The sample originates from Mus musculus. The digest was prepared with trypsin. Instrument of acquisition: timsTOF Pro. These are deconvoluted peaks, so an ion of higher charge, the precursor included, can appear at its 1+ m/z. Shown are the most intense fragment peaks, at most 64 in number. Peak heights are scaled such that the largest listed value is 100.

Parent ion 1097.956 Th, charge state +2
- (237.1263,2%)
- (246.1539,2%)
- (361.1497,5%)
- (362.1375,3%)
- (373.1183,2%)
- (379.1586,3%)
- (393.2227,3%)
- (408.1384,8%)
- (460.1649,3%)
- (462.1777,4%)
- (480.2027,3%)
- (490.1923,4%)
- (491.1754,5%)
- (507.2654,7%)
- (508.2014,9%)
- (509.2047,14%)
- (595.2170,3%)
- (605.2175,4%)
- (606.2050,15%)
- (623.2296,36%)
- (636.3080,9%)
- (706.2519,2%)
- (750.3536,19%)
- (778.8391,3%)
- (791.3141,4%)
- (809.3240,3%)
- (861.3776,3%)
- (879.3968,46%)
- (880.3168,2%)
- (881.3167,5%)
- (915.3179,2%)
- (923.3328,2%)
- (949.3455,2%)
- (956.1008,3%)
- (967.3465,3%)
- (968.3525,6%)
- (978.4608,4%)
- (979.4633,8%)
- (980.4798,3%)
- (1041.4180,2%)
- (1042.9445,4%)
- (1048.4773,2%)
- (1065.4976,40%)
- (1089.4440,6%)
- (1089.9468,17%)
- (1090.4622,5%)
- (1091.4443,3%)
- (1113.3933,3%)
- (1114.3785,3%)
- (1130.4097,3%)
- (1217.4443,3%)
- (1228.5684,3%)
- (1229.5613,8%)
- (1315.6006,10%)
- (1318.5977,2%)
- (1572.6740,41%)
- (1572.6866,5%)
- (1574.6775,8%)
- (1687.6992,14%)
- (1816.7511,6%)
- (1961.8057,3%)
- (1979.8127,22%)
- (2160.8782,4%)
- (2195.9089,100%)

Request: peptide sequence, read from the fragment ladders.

The precursor, m/z 1097.956 with charge state 2+, has neutral mass 2193.897 Da.

y series, read from the C-terminus, starting from water plus a proton (19.018):
y2 246.1539: +227.1361 = a gap that may be A + R, or L/I + N, or Q + V (this step gives no order)
y3 393.2227: +147.0688 = F
y4 507.2654: +114.0427 = N
y5 636.3080: +129.0426 = E
y6 750.3536: +114.0456 = N
y7 879.3968: +129.0432 = E
y8 978.4608: +99.0640 = V
y9 1065.4976: +87.0368 = S
y10 1228.5684: +163.0708 = Y
y11 1315.6006: +87.0322 = S
y13 1572.6740: +257.0734 = a gap that may be C(+57.02) + P (this step gives no order)
y14 1687.6992: +115.0252 = D
y15 1816.7511: +129.0519 = E
y16 1979.8127: +163.0616 = Y
Delta mass, final y ion to intact peptide (MH+): 215.09 = a gap that may be N + T, or Q + S (this step gives no order)

b-ion series, N-terminus onward, starting at 1.007 (a proton):
b(n) 379.1586: +378.1513 = an unassigned stretch
b(n) 508.2014: +129.0428 = E
b(n) 623.2296: +115.0282 = D
b(n) 880.3168: +257.0872 = a gap that may be C(+57.02) + P, or E + Q (this step gives no order)
b(n) 967.3465: +87.0297 = S
b(n) 1130.4097: +163.0632 = Y
b(n) 1217.4443: +87.0346 = S

These steps get as far as [215.09]YED[257.0872]SYSVENENF[227.1361], leaving the gaps open.

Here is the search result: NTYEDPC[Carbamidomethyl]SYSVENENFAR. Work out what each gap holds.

NT weighs 215.091, for the gap of 215.09.
PC[Carbamidomethyl] weighs 257.083, for the gap of 257.0872.
AR weighs 227.138, for the gap of 227.1361.
The whole peptide comes to 2193.891 Da, against 2193.897 measured.

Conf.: near certain
Peaks accounted for: 246.1539 (y2); 361.1497 (b3-H2O); 362.1375 (b3-NH3); 373.1183 (int(DPC[Carbamidomethyl])); 379.1586 (b3); 393.2227 (y3); 408.1384 (int(YED)); 490.1923 (b4-H2O); 491.1754 (b4-NH3); 507.2654 (y4); 508.2014 (b4); 595.2170 (int(PC[Carbamidomethyl]SYS)); 605.2175 (b5-H2O); 606.2050 (b5-NH3); 623.2296 (b5); 636.3080 (y5); 750.3536 (y6); 861.3776 (y7-H2O); 879.3968 (y7); 880.3168 (b7); 949.3455 (b8-H2O); 967.3465 (b8); 978.4608 (y8); 1048.4773 (y9-NH3); 1065.4976 (y9); 1089.4440 (parent-NH3^2+); 1113.3933 (b9-NH3); 1130.4097 (b9); 1217.4443 (b10); 1228.5684 (y10); 1315.6006 (y11); 1572.6740 (y13); 1687.6992 (y14); 1816.7511 (y15); 1961.8057 (y16-H2O); 1979.8127 (y16)